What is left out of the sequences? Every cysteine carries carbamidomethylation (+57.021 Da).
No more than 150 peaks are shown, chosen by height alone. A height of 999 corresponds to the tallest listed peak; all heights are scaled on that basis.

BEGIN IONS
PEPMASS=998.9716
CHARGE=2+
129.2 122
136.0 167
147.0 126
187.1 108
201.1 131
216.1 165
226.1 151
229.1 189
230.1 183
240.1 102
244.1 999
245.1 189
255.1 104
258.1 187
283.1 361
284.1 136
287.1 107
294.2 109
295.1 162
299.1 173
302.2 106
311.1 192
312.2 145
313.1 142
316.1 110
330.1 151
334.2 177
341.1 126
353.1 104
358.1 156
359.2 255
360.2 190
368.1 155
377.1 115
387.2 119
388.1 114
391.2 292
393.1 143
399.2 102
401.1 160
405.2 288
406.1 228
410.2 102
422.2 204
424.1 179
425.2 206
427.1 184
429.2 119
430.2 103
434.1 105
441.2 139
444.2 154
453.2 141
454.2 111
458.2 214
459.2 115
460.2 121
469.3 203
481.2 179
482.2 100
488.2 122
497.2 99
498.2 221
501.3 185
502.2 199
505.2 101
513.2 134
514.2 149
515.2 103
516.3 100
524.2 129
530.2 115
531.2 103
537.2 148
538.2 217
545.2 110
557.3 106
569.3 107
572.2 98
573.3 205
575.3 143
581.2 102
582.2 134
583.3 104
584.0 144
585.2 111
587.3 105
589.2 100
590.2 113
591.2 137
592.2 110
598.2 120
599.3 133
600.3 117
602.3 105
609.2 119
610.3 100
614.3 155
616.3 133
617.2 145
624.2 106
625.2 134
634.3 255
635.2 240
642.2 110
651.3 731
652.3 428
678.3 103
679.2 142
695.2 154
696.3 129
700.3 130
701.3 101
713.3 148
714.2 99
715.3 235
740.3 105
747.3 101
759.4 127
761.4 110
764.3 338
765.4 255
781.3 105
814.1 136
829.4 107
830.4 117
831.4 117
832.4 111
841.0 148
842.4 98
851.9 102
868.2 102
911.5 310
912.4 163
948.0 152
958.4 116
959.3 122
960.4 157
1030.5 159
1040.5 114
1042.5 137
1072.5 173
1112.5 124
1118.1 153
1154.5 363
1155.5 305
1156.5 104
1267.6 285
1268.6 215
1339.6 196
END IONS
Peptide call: TNNNSQAINEFINDQFK
Assignment confidence: firm, 99%
PTMs: none
Elemental formula: C85H129N25O31
Mass error: +0.0 ppm
Explained intensity: 23%
Bonds covered: 14 of 16
Protein match: Uncharacterized protein (Tery_3039, Q10ZY4)
Location: 175-191
Protein's organism: Trichodesmium erythraeum
Measured neutral mass: 1995.929 Da
Fragment assignments: 147.0 -> y1, 216.1 -> b2, 294.2 -> y2, 302.2 -> a3, 330.1 -> b3, 405.2 -> y3-17, 422.2 -> y3, 427.1 -> b4-17, 444.2 -> b4, 513.2 -> b5-18, 514.2 -> b5-17, 531.2 -> b5, 537.2 -> y4, 634.3 -> y5-17 or y10^2, 642.2 -> b6-17, 651.3 -> y5, 713.3 -> b7-17, 747.3 -> y6-17, 764.3 -> y6, 911.5 -> y7, 912.4 -> y7 M+1, 1040.5 -> y8, 1154.5 -> y9, 1155.5 -> y9 M+1, 1267.6 -> y10, 1268.6 -> y10 M+1

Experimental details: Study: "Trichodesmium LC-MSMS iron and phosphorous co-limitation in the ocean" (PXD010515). The origin of the sample is Trichodesmium erythraeum IMS101. The proteins had been digested by trypsin. Mass spectrometer: Orbitrap Fusion. Fragment m/z values are accurate only to about 0.5.